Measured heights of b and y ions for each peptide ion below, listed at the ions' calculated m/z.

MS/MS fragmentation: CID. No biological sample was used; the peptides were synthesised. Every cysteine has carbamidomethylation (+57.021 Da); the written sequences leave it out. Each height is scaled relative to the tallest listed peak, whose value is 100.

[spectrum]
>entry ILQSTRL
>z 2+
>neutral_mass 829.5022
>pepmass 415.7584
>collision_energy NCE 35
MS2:
[132.102, 1] "y(1)+"
[227.175, 40] "b(2)+"
[288.203, 2] "y(2)+"
[302.674, 27] "y(5)++"
[350.211, 17] "b(6)++"
[355.234, 18] "b(3)+"
[359.216, 8] "y(6)++"
[389.251, 5] "y(3)+"
[442.266, 2] "b(4)+"
[476.283, 37] "y(4)+"
[604.341, 100] "y(5)+"
[699.415, 5] "b(6)+"
[717.425, 6] "y(6)+"

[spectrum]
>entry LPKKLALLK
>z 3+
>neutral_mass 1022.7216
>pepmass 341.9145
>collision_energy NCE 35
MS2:
[147.113, 10] "y(1)+"
[211.144, 6] "b(2)+"
[260.197, 6] "y(2)+"
[279.205, 6] "y(5)++"
[290.713, 6] "b(5)++"
[326.231, 6] "b(6)++"
[373.281, 6] "y(3)+"
[382.773, 10] "b(7)++"
[407.300, 13] "y(7)++"
[439.315, 19] "b(8)++"
[444.318, 10] "y(4)+"
[455.826, 100] "y(8)++"
[467.334, 6] "b(4)+"
[685.497, 3] "y(6)+"

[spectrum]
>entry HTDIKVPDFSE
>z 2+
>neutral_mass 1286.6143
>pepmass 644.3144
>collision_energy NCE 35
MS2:
[235.092, 11] "y(2)+"
[239.114, 16] "b(2)+"
[354.141, 11] "b(3)+"
[382.161, 11] "y(3)+"
[467.225, 16] "b(4)+"
[497.188, 21] "y(4)+"
[527.272, 32] "b(9)++"
[570.788, 47] "b(10)++"
[594.241, 100] "y(5)+"
[595.320, 26] "b(5)+"
[693.309, 16] "y(6)+"
[694.388, 26] "b(6)+"
[821.404, 11] "y(7)+"
[906.468, 11] "b(8)+"
[934.488, 21] "y(8)+"
[1049.515, 32] "y(9)+"
[1150.563, 21] "y(10)+"

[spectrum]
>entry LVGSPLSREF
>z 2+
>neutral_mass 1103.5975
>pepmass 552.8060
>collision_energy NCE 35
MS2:
[166.086, 16] "y(1)+"
[213.160, 20] "b(2)+"
[270.181, 5] "b(3)+"
[295.129, 4] "y(2)+"
[326.177, 1] "y(5)++"
[357.213, 18] "b(4)+"
[374.703, 20] "y(6)++"
[405.745, 8] "b(8)++"
[418.219, 6] "y(7)++"
[446.730, 13] "y(8)++"
[451.230, 9] "y(3)+"
[454.266, 17] "b(5)+"
[470.267, 72] "b(9)++"
[496.264, 34] "y(9)++"
[538.262, 45] "y(4)+"
[567.350, 4] "b(6)+"
[651.346, 9] "y(5)+"
[654.382, 5] "b(7)+"
[748.399, 100] "y(6)+"
[810.483, 6] "b(8)+"
[835.431, 8] "y(7)+"
[892.452, 96] "y(8)+"
[939.526, 18] "b(9)+"
[991.521, 4] "y(9)+"

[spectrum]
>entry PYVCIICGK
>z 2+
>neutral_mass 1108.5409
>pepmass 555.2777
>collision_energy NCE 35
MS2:
[204.134, 3] "y(2)+"
[261.123, 41] "b(2)+"
[360.192, 20] "b(3)+"
[364.165, 20] "y(3)+"
[425.220, 2] "y(7)++"
[477.249, 24] "y(4)+"
[506.751, 4] "y(8)++"
[520.222, 11] "b(4)+"
[590.333, 14] "y(5)+"
[633.307, 10] "b(5)+"
[746.391, 10] "b(6)+"
[750.364, 73] "y(6)+"
[849.432, 100] "y(7)+"
[906.421, 7] "b(7)+"
[1012.495, 16] "y(8)+"

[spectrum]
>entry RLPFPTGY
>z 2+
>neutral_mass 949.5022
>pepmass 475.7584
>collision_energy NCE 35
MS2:
[182.081, 17] "y(1)+"
[239.103, 29] "y(2)+"
[270.192, 10] "b(2)+"
[306.187, 1] "b(5)++"
[340.150, 2] "y(3)+"
[356.711, 4] "b(6)++"
[367.245, 2] "b(3)+"
[385.221, 4] "b(7)++"
[437.203, 79] "y(4)+"
[514.314, 100] "b(4)+"
[584.271, 2] "y(5)+"
[611.366, 3] "b(5)+"
[681.324, 11] "y(6)+"
[712.414, 45] "b(6)+"
[769.436, 31] "b(7)+"

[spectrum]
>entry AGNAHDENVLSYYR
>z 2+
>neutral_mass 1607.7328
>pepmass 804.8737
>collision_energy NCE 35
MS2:
[243.109, 1] "b(3)+"
[314.146, 3] "b(4)+"
[338.182, 8] "y(2)+"
[451.205, 37] "b(5)+"
[454.696, 2] "b(9)++"
[457.740, 1] "y(7)++"
[501.246, 17] "y(3)+"
[522.261, 2] "y(8)++"
[554.755, 2] "b(11)++"
[566.232, 24] "b(6)+"
[588.278, 43] "y(4)+"
[636.286, 1] "b(12)++"
[648.304, 81] "y(10)++"
[683.823, 20] "y(11)++"
[695.274, 12] "b(7)+"
[701.362, 38] "y(5)+"
[717.818, 1] "b(13)++"
[740.844, 15] "y(12)++"
[769.355, 20] "y(13)++"
[800.430, 5] "y(6)+"
[809.317, 2] "b(8)+"
[908.386, 24] "b(9)+"
[914.473, 26] "y(7)+"
[1021.470, 32] "b(10)+"
[1043.516, 49] "y(8)+"
[1108.502, 11] "b(11)+"
[1158.543, 100] "y(9)+"
[1271.565, 8] "b(12)+"
[1295.601, 36] "y(10)+"
[1366.639, 4] "y(11)+"
[1434.628, 9] "b(13)+"